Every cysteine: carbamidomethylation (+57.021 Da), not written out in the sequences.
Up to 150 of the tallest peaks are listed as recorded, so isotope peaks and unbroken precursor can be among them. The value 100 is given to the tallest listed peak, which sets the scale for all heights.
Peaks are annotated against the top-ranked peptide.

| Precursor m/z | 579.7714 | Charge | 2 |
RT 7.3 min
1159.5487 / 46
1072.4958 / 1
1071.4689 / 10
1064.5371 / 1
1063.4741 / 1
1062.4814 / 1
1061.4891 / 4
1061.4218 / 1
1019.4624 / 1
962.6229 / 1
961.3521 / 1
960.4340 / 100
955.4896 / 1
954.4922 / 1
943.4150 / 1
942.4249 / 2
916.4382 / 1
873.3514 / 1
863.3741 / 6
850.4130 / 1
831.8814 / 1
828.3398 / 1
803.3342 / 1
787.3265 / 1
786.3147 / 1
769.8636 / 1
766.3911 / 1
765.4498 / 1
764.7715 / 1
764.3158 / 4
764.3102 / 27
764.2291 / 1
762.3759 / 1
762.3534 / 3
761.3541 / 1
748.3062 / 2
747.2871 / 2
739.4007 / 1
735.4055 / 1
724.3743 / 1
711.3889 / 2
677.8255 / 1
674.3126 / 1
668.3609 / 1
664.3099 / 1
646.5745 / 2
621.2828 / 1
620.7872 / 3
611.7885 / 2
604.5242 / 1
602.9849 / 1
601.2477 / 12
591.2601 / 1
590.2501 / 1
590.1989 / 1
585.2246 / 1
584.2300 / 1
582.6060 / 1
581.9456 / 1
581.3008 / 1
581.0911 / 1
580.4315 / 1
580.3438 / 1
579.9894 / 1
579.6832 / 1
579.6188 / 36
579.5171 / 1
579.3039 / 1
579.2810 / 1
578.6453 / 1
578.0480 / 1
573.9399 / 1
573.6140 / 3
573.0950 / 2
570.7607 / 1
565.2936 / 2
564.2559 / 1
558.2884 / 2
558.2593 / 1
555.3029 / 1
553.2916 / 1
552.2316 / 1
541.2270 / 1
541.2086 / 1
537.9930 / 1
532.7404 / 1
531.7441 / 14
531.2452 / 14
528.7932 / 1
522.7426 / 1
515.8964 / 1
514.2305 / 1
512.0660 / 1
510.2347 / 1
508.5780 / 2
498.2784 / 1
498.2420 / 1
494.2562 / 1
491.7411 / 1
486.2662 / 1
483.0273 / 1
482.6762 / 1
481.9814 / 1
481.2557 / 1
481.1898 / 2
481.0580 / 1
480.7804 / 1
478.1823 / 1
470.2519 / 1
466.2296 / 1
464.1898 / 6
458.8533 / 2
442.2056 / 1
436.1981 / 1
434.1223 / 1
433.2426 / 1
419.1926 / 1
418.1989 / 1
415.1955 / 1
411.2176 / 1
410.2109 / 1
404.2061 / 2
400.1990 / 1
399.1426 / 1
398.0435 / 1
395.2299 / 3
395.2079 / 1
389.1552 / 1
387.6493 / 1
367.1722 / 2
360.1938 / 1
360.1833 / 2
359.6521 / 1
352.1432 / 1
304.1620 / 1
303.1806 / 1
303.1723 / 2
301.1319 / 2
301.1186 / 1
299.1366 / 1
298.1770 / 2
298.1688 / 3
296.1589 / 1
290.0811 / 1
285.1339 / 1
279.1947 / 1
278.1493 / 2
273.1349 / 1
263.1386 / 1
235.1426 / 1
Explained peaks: y2 +ER at 304.1620 | y3 +C at 464.1898 | y4 +H at 601.2477 | y4++ at 301.1319 | y5 +Y at 764.3158 | y6 +V at 863.3741 | y7 +P at 960.4340 | y8 +T at 1061.4891 | y8++ at 531.2452 | b3 +PTP at 296.1589 | b4 +V at 395.2299 | b5 +Y at 558.2884 | y4-NH3 at 584.2300 | y5-NH3 at 747.2871 | y7-H2O at 942.4249 | y7-NH3 at 943.4150 | b3-H2O at 278.1493 | b7-H2O++ at 419.1926 | parent-H2O++ at 570.7607 | internal VY-CO at 235.1426 | internal VY at 263.1386 | internal CE at 290.0811 | internal TPV at 298.1770 | internal PVY at 360.1938 | internal VYH at 400.1990 | internal YHCE at 590.1989 | y8++ iso1 at 531.7441
Peptide: PTPVYHCER, 99%
Monoisotopic mass: 1157.5288 Da; Explained intensity: 45%; Backbone bonds with an ion: 7 of 8; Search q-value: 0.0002; Protein: Tryptophan synthase beta chain (trpB, B2UM74); Protein's organism: Akkermansia muciniphila; Precursor neutral mass: 1157.528 Da; Stretches of unproven order: E8-R9

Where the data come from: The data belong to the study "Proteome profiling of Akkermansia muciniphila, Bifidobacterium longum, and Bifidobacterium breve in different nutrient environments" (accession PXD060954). The specimen is from Akkermansia muciniphila ATCC BAA-835. The proteins were cleaved with trypsin. What were the spectra measured on? timsTOF Pro.